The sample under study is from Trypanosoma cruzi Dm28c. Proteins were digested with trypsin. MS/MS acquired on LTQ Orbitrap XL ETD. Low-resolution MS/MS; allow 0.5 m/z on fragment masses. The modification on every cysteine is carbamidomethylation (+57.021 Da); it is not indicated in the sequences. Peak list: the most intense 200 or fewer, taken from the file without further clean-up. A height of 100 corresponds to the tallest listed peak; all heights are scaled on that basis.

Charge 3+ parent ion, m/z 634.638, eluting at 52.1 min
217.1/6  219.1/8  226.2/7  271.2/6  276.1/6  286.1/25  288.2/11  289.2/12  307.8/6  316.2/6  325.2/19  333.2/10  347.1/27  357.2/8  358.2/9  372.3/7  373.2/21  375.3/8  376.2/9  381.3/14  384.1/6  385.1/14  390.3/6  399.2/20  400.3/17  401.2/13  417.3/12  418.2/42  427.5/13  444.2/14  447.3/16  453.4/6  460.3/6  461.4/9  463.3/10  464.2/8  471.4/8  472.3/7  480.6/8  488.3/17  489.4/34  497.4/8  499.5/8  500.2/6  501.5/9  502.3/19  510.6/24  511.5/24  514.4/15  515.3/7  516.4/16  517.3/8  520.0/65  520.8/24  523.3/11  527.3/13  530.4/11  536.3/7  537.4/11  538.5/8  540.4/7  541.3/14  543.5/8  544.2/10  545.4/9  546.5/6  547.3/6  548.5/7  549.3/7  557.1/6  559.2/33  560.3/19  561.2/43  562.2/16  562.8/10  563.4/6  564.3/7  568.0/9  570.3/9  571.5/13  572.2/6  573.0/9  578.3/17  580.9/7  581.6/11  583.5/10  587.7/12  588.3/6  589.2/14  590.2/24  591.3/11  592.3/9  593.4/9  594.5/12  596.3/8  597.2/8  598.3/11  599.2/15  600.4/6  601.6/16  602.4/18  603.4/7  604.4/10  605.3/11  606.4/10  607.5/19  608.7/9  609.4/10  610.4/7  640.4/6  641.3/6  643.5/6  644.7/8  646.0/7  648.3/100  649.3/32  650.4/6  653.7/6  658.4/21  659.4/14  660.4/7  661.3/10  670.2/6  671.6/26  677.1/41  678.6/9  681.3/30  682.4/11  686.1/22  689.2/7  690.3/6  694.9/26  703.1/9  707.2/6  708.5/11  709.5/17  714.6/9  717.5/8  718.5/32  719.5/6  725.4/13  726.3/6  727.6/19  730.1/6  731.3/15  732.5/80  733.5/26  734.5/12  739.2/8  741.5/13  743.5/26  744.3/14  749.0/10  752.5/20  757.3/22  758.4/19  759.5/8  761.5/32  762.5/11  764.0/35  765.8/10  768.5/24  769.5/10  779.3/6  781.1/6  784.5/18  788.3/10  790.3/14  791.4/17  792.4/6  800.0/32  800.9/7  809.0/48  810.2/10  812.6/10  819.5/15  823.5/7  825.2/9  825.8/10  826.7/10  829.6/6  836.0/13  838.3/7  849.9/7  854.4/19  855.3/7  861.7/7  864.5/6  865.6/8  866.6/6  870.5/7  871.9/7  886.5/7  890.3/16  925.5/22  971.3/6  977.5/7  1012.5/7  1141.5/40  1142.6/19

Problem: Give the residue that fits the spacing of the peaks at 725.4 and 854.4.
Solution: With a residue mass of 129.0, glutamate (E) matches the gap of 129.0.

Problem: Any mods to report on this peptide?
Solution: No, none.

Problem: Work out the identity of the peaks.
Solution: 376.2 y3, 447.3 y4, 561.2 y5, 648.3 y6, 761.5 y7, 977.5 y9, 489.4 y9(2+), 694.9 y13(2+), 752.5 y14(2+), 809.0 y15(2+), 286.1 b2, 399.2 b3, 725.4 b6, 854.4 b7, 925.5 b8, 463.3 b8(2+), 1012.5 b9, 1141.5 b10, 764.0 b14(2+), 544.2 y5-17, 562.2 y5 iso1, 649.3 y6 iso1, 726.3 b6 iso1, 762.5 y7 iso1, 855.3 b7 iso1, 1142.6 b10 iso1

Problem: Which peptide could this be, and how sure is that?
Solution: VWLDPNEASEISNANSR (high)